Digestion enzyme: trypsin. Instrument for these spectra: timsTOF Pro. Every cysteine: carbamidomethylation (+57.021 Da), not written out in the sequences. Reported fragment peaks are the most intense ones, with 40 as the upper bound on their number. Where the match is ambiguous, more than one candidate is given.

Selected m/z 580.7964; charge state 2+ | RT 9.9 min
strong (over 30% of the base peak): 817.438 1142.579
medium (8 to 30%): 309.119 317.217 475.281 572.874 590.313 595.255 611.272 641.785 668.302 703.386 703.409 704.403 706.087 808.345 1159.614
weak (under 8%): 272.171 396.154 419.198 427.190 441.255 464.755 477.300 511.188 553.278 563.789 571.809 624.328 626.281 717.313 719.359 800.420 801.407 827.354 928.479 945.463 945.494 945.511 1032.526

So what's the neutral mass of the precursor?
It comes to 1159.578 Da, via (m/z − 1.00728) × 2.

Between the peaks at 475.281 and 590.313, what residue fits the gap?
The gap is 115.032, which matches aspartate (D), residue mass 115.027.

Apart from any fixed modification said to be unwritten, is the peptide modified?
The answer is no.

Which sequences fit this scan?
1. QSQNLDGTLGK (99%)

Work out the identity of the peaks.
y3 317.217, y5 475.281, b5-H2O 553.278, y6 590.313, b6-H2O 668.302, y8-NH3 800.420, y8 817.438, b8-NH3 827.354, y9-NH3 928.479, y9 945.494, y10 1032.526

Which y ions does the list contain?
y3, y5, y6, y8, y9 and y10.

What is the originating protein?
Glucose/Sorbosone dehydrogenase domain-containing protein (CC_1507, Q9A857), residues 211 to 221.